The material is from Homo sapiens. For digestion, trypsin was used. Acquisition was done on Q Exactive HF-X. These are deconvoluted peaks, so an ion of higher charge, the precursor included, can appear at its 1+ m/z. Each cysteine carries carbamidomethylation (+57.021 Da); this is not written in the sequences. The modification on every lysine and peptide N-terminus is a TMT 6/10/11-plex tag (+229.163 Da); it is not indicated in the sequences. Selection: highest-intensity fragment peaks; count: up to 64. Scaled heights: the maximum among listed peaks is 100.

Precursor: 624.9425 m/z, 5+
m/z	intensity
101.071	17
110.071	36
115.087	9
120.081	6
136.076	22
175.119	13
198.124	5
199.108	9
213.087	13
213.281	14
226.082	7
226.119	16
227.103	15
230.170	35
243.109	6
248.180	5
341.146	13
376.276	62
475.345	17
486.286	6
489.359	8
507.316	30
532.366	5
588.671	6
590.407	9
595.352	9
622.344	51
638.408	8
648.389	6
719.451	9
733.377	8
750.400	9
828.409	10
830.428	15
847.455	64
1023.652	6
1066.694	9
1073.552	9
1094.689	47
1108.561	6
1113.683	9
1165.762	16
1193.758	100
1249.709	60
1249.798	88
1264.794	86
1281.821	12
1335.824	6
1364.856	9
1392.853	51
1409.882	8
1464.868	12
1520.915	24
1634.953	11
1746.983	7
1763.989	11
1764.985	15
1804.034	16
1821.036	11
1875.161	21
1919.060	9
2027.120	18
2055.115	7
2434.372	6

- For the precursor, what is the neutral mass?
  Mass (neutral) 3119.676 Da, computed as (m/z − 1.00728) × 5.

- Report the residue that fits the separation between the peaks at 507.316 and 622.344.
  The observed gap, 115.028, agrees with the residue mass of aspartate (D), 115.027.

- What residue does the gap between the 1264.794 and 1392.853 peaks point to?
  Between the peaks lies a gap of 128.059, matching glutamine (Q), for which the residue mass is 128.059.

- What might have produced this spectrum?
  1. VLRPQVTAVAQQNQGEVPEPQDMK | 99%

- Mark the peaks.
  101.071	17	imm Q
110.071	36	n/a
115.087	9	n/a
120.081	6	n/a
136.076	22	n/a
175.119	13	n/a
198.124	5	int PQ-CO
199.108	9	int PE-CO
213.087	13	n/a
213.281	14	n/a
226.082	7	n/a
226.119	16	int PQ
227.103	15	int PE
230.170	35	whole tag
243.109	6	int QN
248.180	5	n/a
341.146	13	int PQD
376.276	62	y1
475.345	17	n/a
486.286	6	n/a
489.359	8	n/a
507.316	30	y2
532.366	5	n/a
588.671	6	n/a
590.407	9	n/a
595.352	9	n/a
622.344	51	y3
638.408	8	n/a
648.389	6	n/a
719.451	9	n/a
733.377	8	y4-NH3
750.400	9	y4
828.409	10	n/a
830.428	15	y5-NH3
847.455	64	y5
1023.652	6	b7
1066.694	9	a8
1073.552	9	y7
1094.689	47	b8
1108.561	6	n/a
1113.683	9	n/a
1165.762	16	a9
1193.758	100	b9
1249.709	60	n/a
1249.798	88	n/a
1264.794	86	b10
1281.821	12	n/a
1335.824	6	n/a
1364.856	9	a11
1392.853	51	b11
1409.882	8	n/a
1464.868	12	n/a
1520.915	24	b12
1634.953	11	b13
1746.983	7	n/a
1763.989	11	n/a
1764.985	15	n/a
1804.034	16	n/a
1821.036	11	n/a
1875.161	21	n/a
1919.060	9	n/a
2027.120	18	n/a
2055.115	7	n/a
2434.372	6	n/a

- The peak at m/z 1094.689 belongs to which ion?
  m/z: 1094.689 | Ion: b8 | Description: the first 8 residues (VLRPQVTA), charge 1+

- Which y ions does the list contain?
  y1, y2, y3, y4, y5 and y7.

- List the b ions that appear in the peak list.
  b7, b8, b9, b10, b11, b12 and b13.

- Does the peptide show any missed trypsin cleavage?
  It has none.